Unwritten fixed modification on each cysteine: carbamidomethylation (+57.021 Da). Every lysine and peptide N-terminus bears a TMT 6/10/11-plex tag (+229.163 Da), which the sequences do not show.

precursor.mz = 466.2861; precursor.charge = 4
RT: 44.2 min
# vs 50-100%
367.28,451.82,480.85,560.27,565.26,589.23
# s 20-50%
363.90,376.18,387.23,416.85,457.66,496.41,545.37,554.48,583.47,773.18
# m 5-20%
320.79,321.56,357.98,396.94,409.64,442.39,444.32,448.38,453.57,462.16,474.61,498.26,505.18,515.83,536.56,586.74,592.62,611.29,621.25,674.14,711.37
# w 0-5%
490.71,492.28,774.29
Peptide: LSEDVEQVKK (confidence 99%)
Mods: only the fixed ones
Molecular formula: C74[13C]12H147N16[15N]3O25
Bond coverage: 6 of 9
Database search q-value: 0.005
Source protein: Syntaxin-1B (Stx1b, P61264)
Protein positions: 46-55
Taxon: Mus musculus
Measured neutral mass: 1861.115 Da
Peak labels:
y1 376.18
y2²⁺ 367.28
y3²⁺ 416.85
y4²⁺ 480.85
y5²⁺ 545.37
y5³⁺ 363.90
y6³⁺ 396.94
b4 674.14
b5 773.18
b5²⁺ 387.23
b6²⁺ 451.82
b7²⁺ 515.83
b8²⁺ 565.26
b5 iso1 774.29

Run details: The sample analysed here came from Mus musculus. enzyme=trypsin. Peptide fragmentation: CID. Low-resolution MS/MS; allow 0.5 m/z on fragment masses.